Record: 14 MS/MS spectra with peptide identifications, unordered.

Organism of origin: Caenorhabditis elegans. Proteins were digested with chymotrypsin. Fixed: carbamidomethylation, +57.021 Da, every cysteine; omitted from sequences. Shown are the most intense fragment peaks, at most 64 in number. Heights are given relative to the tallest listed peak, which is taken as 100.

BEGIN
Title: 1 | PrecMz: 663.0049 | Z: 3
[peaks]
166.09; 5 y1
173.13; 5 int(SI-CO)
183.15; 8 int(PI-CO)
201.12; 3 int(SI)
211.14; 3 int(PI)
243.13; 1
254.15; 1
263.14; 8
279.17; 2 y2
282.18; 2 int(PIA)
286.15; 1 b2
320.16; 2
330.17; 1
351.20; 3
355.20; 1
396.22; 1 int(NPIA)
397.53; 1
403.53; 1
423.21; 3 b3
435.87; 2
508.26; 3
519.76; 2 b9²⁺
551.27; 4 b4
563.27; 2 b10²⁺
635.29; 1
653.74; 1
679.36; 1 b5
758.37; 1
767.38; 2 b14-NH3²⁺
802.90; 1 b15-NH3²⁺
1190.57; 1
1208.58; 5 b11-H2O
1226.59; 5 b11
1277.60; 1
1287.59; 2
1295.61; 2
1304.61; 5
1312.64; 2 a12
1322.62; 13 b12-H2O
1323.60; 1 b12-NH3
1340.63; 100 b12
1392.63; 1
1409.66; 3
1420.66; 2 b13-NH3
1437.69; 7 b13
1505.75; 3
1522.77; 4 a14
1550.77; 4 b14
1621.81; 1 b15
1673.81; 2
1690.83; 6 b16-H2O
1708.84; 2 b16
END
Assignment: REHQKGNSTSTNPIASIF
Chance of being right: 0.99
Runners-up: none close
Calculated monoisotopic mass: 1985.9919 Da | Precursor mass error: +0.5 ppm | Cleavages seen: 13 of 17 | Observed mass: 1985.993 Da

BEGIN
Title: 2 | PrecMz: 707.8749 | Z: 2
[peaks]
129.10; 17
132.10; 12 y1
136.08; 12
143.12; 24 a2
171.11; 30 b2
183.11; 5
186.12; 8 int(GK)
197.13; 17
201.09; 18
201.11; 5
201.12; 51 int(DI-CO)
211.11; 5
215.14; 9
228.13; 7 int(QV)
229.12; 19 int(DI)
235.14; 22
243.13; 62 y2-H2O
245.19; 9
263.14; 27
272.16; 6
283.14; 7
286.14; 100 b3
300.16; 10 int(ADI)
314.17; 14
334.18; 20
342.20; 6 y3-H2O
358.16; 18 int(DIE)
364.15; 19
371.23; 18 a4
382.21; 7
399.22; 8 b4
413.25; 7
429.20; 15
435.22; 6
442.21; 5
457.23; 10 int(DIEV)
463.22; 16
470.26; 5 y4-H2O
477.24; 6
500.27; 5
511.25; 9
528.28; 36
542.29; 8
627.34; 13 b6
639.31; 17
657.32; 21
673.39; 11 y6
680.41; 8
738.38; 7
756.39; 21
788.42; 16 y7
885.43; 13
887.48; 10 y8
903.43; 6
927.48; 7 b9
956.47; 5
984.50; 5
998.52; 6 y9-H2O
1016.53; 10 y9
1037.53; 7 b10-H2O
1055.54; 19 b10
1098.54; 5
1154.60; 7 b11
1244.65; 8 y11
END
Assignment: VADIEVDGKQVEL
Chance of being right: 0.99
Runners-up: none close
Calculated monoisotopic mass: 1413.7351 Da | Precursor mass error: +0.1 ppm | Cleavages seen: 10 of 12 | Observed mass: 1413.735 Da

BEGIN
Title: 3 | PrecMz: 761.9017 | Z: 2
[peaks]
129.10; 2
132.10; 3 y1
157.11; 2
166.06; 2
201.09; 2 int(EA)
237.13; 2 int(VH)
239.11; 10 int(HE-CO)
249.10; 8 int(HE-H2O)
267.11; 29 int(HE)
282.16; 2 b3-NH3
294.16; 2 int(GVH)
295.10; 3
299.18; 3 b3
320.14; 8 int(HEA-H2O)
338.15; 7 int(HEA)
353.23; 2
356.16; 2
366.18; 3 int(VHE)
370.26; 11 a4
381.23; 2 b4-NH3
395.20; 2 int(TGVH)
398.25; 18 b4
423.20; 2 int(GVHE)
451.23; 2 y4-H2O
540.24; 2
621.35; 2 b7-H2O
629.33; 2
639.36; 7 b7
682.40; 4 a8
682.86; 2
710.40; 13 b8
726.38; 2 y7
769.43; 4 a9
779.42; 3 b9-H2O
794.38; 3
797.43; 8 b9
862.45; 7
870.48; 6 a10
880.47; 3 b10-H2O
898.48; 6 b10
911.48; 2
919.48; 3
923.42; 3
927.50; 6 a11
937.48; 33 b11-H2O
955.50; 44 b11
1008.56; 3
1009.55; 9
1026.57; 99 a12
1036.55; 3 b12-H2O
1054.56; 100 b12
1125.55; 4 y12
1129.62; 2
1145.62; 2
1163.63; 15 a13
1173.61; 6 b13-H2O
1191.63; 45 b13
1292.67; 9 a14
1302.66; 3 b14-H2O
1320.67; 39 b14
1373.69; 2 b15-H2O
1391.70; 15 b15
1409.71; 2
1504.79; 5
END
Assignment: RAAVPSGASTGVHEAL
Chance of being right: 0.99
Runners-up: none close
Calculated monoisotopic mass: 1521.7900 Da | Precursor mass error: -0.7 ppm | Cleavages seen: 11 of 15 | Observed mass: 1521.789 Da

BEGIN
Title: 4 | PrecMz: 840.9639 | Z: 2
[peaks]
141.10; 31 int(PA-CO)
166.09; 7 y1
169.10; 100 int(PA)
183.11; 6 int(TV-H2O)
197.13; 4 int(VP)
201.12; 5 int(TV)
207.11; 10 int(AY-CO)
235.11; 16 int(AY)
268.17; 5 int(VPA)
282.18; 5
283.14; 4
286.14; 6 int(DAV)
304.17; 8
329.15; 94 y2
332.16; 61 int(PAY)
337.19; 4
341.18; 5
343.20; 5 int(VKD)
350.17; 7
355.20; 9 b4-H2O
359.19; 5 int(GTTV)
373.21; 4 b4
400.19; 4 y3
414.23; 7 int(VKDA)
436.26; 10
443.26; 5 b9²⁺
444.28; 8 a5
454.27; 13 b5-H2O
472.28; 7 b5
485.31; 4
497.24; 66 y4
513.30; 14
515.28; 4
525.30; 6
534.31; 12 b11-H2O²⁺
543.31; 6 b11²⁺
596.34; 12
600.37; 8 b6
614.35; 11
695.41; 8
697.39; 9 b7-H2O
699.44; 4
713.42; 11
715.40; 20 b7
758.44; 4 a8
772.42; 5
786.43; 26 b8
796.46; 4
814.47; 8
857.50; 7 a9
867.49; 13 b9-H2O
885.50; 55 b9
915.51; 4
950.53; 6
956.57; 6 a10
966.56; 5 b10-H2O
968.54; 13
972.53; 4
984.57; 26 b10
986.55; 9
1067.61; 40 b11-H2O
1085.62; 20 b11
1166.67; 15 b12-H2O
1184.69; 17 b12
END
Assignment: LGTTVKDAVVTVPAYF
Chance of being right: 0.99
Runners-up: none close
Calculated monoisotopic mass: 1679.9134 Da | Precursor mass error: -0.1 ppm | Cleavages seen: 12 of 15 | Observed mass: 1679.913 Da

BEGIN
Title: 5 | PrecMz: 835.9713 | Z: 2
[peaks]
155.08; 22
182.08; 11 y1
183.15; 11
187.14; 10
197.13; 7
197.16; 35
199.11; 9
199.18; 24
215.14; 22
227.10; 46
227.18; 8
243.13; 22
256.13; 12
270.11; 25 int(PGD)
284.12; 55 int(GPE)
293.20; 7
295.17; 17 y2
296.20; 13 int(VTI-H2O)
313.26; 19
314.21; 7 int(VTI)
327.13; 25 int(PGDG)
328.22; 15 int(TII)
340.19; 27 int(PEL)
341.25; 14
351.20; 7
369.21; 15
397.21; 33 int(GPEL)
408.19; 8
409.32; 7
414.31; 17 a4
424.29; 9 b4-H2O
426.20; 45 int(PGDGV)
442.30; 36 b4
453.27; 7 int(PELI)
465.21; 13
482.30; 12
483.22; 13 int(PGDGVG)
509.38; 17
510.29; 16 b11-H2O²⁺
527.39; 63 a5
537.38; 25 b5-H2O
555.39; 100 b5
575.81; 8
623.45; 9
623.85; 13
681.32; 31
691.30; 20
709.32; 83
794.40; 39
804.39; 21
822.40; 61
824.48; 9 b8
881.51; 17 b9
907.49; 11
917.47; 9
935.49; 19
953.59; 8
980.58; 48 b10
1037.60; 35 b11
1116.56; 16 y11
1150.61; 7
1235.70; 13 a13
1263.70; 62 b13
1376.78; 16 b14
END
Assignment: KVTIIPGDGVGPELIY
Chance of being right: 0.98
Runners-up: none close
Calculated monoisotopic mass: 1669.9291 Da | Precursor mass error: -0.6 ppm | Cleavages seen: 9 of 15 | Observed mass: 1669.928 Da

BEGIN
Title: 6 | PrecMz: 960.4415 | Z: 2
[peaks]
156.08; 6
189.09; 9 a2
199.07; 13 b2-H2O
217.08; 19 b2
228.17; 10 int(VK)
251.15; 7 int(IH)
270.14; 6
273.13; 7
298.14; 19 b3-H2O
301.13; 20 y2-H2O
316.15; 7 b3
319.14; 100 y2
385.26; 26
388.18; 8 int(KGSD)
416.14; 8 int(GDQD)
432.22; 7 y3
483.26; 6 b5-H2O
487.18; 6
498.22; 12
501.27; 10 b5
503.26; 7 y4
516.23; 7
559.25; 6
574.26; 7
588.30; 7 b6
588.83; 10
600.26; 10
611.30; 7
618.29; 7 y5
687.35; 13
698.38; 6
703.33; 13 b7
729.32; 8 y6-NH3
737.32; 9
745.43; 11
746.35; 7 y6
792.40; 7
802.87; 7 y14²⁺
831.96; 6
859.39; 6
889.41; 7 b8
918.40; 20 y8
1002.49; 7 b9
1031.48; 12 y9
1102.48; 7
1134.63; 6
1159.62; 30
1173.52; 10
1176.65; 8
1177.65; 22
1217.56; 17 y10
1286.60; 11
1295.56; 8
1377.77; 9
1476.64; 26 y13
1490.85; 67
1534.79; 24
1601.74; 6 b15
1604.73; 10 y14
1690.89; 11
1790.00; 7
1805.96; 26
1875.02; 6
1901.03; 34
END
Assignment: DTVKGSDWLGDQDAIHY
Chance of being right: 0.99
Runners-up: none close
Calculated monoisotopic mass: 1918.8697 Da | Precursor mass error: -0.7 ppm | Cleavages seen: 13 of 16 | Observed mass: 1918.868 Da

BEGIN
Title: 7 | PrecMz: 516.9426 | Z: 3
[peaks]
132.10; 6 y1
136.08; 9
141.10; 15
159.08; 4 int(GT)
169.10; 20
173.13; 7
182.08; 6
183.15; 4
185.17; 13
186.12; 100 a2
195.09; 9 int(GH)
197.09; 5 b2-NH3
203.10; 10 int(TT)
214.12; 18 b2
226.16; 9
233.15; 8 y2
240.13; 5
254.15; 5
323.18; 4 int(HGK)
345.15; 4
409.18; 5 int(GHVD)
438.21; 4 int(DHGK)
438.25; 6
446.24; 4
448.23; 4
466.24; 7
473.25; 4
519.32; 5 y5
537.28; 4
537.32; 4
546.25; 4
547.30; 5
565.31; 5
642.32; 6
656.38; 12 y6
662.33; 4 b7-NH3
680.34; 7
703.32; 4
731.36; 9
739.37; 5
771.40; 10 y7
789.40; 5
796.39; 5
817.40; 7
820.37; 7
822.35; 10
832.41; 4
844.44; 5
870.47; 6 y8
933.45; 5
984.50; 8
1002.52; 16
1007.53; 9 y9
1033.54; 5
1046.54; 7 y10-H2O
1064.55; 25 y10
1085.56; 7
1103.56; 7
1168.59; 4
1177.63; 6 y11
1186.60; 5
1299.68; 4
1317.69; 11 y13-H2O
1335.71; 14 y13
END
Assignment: NVGTIGHVDHGKTTL
Chance of being right: 0.99
Runners-up: none close
Calculated monoisotopic mass: 1547.8056 Da | Precursor mass error: +0.2 ppm | Cleavages seen: 10 of 14 | Observed mass: 1547.806 Da

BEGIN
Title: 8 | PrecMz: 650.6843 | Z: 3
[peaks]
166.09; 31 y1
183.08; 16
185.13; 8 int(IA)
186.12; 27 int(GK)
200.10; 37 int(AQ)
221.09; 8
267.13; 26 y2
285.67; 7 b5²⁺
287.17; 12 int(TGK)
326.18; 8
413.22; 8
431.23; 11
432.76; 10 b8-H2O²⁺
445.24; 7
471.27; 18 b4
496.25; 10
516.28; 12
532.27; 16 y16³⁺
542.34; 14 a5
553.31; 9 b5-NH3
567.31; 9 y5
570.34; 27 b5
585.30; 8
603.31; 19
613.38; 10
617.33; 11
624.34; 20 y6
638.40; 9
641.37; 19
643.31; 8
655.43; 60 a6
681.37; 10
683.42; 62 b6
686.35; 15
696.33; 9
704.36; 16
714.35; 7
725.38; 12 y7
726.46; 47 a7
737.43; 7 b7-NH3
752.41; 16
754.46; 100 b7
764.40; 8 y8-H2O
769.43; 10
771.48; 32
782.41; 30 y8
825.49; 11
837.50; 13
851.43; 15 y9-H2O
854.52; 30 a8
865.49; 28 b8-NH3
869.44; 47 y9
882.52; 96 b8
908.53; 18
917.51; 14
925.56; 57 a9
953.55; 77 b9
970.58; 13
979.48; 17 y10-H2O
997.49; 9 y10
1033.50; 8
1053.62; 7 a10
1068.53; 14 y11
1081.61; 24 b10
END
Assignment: KARDVIAQAQSGTGKTATF
Chance of being right: 0.99
Runners-up: none close
Calculated monoisotopic mass: 1949.0330 Da | Precursor mass error: -1.0 ppm | Cleavages seen: 14 of 18 | Observed mass: 1949.031 Da

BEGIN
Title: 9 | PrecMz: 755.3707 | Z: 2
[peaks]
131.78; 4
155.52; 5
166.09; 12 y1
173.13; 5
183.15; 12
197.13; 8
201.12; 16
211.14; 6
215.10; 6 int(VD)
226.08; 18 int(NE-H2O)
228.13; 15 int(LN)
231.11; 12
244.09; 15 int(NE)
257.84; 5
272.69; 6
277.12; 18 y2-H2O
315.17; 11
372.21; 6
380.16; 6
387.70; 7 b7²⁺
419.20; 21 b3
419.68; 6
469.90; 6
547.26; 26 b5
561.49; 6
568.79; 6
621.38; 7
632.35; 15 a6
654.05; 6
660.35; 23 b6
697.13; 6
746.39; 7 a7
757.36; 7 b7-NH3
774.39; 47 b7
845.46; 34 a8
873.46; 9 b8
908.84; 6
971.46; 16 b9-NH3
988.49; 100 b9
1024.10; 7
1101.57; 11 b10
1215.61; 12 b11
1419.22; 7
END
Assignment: RFDGALNVDLNEF
Chance of being right: 0.99
Runners-up: none close
Calculated monoisotopic mass: 1508.7260 Da | Precursor mass error: +0.6 ppm | Cleavages seen: 9 of 12 | Observed mass: 1508.727 Da

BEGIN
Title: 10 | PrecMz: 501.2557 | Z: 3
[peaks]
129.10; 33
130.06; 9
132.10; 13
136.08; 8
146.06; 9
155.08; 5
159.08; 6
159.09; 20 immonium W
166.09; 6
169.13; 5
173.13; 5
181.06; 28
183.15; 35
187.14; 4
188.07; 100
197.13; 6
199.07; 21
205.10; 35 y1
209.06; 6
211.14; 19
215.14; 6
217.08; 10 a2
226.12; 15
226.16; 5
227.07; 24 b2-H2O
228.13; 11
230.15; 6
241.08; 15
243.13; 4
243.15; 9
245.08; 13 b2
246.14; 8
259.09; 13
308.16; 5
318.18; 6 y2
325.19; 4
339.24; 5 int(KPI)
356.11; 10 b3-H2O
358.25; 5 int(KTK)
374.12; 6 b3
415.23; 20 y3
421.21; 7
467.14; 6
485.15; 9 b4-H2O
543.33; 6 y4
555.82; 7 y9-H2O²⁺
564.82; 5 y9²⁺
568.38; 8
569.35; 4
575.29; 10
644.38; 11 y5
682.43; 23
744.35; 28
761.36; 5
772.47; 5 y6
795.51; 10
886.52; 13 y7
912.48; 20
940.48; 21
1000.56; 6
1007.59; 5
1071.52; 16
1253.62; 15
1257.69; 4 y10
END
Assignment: EDEELNKTKPIW
Chance of being right: 0.99
Runners-up: none close
Calculated monoisotopic mass: 1500.7460 Da | Precursor mass error: -0.5 ppm | Cleavages seen: 9 of 11 | Observed mass: 1500.745 Da

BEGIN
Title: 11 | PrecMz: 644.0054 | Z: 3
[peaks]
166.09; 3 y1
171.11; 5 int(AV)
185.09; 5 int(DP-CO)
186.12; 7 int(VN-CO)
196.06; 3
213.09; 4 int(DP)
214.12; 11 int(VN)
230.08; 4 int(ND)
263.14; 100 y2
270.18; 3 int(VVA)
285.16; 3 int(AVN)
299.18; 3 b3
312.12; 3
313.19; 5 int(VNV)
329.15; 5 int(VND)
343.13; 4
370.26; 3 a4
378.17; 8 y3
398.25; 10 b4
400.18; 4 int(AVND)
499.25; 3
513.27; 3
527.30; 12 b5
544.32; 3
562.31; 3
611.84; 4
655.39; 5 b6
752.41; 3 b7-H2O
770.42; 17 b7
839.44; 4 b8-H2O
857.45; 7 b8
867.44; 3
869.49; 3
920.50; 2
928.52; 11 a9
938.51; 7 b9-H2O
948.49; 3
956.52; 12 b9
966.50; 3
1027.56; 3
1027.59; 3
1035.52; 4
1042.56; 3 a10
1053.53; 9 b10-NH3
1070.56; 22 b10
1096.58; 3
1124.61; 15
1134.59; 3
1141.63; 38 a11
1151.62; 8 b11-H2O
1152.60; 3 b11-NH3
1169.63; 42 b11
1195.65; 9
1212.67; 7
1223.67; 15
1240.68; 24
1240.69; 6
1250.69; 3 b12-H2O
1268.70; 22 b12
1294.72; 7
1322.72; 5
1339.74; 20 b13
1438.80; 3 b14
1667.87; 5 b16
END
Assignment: RAAVEKDSVNVVAVNDPF
Chance of being right: 0.99
Runners-up: none close
Calculated monoisotopic mass: 1928.9956 Da | Precursor mass error: -0.6 ppm | Cleavages seen: 15 of 17 | Observed mass: 1928.994 Da

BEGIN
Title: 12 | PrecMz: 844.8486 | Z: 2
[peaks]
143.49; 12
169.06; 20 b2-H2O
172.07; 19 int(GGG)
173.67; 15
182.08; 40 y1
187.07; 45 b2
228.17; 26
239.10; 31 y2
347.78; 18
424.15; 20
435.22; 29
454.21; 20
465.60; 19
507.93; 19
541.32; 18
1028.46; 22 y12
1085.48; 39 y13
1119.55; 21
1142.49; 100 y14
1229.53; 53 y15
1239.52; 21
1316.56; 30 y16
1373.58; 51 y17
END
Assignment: EGEGSSGGGGRGGGSFGGGY
Chance of being right: 0.90
Runners-up: none close
Calculated monoisotopic mass: 1687.6823 Da | Precursor mass error: +0.2 ppm | Cleavages seen: 9 of 19 | Observed mass: 1687.683 Da

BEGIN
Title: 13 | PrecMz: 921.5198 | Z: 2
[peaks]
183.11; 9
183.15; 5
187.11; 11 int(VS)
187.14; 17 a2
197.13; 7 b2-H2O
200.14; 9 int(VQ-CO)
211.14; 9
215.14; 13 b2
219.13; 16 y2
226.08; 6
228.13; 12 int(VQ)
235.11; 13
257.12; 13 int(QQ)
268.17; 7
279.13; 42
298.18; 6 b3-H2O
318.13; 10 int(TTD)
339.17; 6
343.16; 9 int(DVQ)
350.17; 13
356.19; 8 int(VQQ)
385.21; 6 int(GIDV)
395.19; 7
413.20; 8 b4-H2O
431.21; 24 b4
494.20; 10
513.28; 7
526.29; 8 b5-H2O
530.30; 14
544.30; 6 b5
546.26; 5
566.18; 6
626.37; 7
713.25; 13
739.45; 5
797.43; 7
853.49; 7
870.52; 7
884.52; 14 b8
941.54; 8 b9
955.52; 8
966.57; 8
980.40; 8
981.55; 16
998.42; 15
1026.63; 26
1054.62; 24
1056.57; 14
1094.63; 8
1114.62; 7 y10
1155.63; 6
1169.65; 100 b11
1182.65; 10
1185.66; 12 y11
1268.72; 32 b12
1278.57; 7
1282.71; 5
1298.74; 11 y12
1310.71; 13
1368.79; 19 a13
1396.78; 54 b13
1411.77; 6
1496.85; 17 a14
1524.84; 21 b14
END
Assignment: ITTDILARGIDVQQVSL
Chance of being right: 0.99
Runners-up: none close
Calculated monoisotopic mass: 1841.0258 Da | Precursor mass error: -0.4 ppm | Cleavages seen: 12 of 16 | Observed mass: 1841.025 Da

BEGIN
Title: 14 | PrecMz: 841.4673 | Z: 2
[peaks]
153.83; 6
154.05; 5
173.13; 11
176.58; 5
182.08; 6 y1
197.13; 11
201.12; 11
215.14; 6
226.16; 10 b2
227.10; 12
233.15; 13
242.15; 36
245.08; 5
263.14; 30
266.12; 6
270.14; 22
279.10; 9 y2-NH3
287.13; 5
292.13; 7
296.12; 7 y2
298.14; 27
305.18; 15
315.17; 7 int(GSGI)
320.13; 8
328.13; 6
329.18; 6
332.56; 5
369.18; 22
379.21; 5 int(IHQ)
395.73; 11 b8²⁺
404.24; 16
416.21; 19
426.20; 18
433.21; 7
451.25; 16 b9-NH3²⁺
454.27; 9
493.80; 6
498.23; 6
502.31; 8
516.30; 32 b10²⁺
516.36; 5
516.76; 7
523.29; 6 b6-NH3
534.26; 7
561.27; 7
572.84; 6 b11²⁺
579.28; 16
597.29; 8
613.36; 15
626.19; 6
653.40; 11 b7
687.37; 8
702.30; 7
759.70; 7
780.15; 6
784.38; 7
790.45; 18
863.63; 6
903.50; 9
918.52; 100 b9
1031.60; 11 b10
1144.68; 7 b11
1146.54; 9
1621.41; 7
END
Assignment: KPGSGIIHQIILENY
Chance of being right: 0.99
Runners-up: none close
Calculated monoisotopic mass: 1680.9199 Da | Precursor mass error: +0.1 ppm | Cleavages seen: 8 of 14 | Observed mass: 1680.920 Da